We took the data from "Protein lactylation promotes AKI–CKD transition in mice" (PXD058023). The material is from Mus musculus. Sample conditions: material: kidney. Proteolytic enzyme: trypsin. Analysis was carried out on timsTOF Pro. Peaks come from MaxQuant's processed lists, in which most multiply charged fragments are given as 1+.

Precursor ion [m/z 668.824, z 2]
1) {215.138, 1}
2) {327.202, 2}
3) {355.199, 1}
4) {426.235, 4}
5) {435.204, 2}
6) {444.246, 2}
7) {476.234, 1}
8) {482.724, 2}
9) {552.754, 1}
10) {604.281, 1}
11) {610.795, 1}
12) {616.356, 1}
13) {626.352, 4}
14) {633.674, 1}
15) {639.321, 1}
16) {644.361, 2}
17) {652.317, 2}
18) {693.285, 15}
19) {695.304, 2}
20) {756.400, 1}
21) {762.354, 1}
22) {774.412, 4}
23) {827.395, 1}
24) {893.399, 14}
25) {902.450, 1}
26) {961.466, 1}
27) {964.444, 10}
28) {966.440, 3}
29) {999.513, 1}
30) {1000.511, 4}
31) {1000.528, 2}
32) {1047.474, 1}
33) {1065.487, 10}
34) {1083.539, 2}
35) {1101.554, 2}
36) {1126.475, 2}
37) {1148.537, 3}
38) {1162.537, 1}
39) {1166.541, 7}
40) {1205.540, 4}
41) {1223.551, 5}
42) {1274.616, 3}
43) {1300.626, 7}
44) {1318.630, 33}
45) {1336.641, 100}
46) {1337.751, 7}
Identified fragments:
  435.204 y3
  693.285 y5
  893.399 y6
  964.444 y7
  482.724 y7^2+
  1065.487 y8
  1166.541 y9
  1223.551 y10
  444.246 b5
  644.361 b6
  902.450 b8
  1162.537 b10
  1047.474 y8-H2O
  1148.537 y9-H2O
  1205.540 y10-H2O
  355.199 b4-H2O
  426.235 b5-H2O
  626.352 b6-H2O
  1336.641 precursor
ID: LGTTAK(+72.02)EEMER
Estimated probability: 90%
Mods: lactylation on K6
Chemical formula: C54H93N15O22S
Monoisotopic mass: 1335.6340 Da
Intensity explained: 67%
Backbone bonds with an ion: 8 of 10
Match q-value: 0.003
Species: Mus musculus
Peptide ends: one end was not made by the enzyme
Stretches of unproven order: M9-E10